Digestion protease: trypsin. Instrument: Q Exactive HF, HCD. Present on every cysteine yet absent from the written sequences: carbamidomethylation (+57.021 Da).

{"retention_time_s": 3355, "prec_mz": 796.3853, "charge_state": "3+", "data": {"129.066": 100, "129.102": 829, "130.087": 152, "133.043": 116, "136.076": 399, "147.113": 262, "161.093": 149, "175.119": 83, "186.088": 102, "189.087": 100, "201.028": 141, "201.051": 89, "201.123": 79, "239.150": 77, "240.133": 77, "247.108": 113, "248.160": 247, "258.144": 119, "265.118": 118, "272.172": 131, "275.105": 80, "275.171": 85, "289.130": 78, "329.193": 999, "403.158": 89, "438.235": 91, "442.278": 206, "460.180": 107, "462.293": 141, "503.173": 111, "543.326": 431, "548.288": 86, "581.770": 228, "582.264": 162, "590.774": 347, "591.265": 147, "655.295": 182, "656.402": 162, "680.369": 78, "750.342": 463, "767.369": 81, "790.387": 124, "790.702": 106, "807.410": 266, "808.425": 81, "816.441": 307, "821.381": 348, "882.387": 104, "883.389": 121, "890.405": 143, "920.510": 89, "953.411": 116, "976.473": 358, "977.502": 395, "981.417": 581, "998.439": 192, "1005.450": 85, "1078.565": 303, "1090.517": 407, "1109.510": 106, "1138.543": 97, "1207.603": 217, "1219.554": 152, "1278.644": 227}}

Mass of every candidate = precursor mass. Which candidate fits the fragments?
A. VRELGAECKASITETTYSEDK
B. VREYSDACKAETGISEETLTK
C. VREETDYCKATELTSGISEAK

B, namely VREYSDACKAETGISEETLTK. Count of matched b and y ions: 1 for A, 14 for B and 2 for C.

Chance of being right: 99%
Marked peaks: y1 = 147.113 | y2 = 248.160 | y4 = 462.293 | y7 = 807.410 | y10 = 1078.565 | y11 = 1207.603 | y12 = 1278.644 | b4 = 548.288 | b6 = 750.342 | b7 = 821.381 | b8 = 981.417 | b9 = 1109.510 | b10++ = 590.774 | b11++ = 655.295 | y1-H2O = 129.102 | y1-NH3 = 130.087 | b2-NH3 = 239.150 | b10-H2O++ = 581.770 | b10-NH3++ = 582.264 | b16-NH3++ = 890.405 | b18-NH3++ = 1005.450 | a8 = 953.411 | p-H2O+++ = 790.387 | p-NH3+++ = 790.702 | internal IS = 201.123 | internal GIS-H2O = 240.133 | internal GIS = 258.144 | imm(C(cam)) = 133.043 | imm(Y) = 136.076
Probable co-eluting peptide: DGSNENCCLTIGPR [z=2] - y1 = 175.119 | y2 = 272.172 | y3 = 329.193 | y4 = 442.278 | b5 = 503.173 | y5 = 543.326 | y7 = 816.441 | y8 = 976.473 | y9 = 1090.517 | y10 = 1219.554